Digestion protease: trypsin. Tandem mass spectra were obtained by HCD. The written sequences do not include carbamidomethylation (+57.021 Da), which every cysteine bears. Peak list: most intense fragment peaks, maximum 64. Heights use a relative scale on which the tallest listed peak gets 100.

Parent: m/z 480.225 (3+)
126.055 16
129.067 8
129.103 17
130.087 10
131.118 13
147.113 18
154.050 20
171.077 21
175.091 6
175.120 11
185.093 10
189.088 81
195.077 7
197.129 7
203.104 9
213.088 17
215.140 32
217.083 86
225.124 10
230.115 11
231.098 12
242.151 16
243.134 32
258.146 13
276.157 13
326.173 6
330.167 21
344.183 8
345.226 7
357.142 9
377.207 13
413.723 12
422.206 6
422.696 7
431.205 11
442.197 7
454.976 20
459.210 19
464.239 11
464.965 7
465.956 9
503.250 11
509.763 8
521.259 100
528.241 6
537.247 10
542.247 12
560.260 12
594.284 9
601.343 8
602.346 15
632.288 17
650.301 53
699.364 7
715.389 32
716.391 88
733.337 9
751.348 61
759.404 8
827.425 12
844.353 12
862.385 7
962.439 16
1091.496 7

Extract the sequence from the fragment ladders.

Given a precursor m/z of 480.225 and a charge of 3+, the neutral mass equals 1437.653 Da.

y ladder, read from the C-terminal end, beginning with water plus a proton (19.018):
y1 147.113: +128.095 = K
y2 276.157: +129.044 = E
y3 377.207: +101.050 = T
y4 464.239: +87.032 = S
y5 521.259: +57.020 = G
y6 650.301: +129.042 = E
y7 751.348: +101.047 = T
Delta (MH+ - last y): 687.31 = an unresolved gap

Reading from the N-terminal end, the b series starts at a proton (1.007):
b2 217.083: +216.076 = a gap consistent with D + T, or E + S
b3 330.167: +113.084 = L/I
b4 459.210: +129.043 = E
b5 560.260: +101.050 = T

From b 560.260, y 751.348 and the neutral mass: 128.06 = Q

That gives {216.076}LETQTEGSTEK; these steps do not settle the rest. Leu and Ile weigh the same, so both are written L.

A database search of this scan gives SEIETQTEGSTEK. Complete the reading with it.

- SE: calculated 216.075, observed 216.076
Calculated mass 1437.647 Da; observed 1437.653 Da.

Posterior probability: 0.99
Peak annotations:
147.11,y1+
276.16,y2+
377.21,y3+
464.24,y4+
521.26,y5+
650.30,y6+
751.35,y7+
217.08,b2+
330.17,b3+
459.21,b4+
560.26,b5+
129.10,y1-H2O+
130.09,y1-NH3+
258.15,y2-H2O+
503.25,y5-H2O+
632.29,y6-H2O+
733.34,y7-H2O+
862.39,y8-NH3+
431.21,y8-H2O++
962.44,y9-H2O+
1091.50,y10-H2O+
542.25,b5-H2O+
189.09,a2+
203.10,internal ET-CO
213.09,internal ET-H2O
215.14,internal EI-CO
225.12,internal EI-H2O
230.12,internal TQ
231.10,internal ET
243.13,internal EI
326.17,internal IET-H2O
344.18,internal IET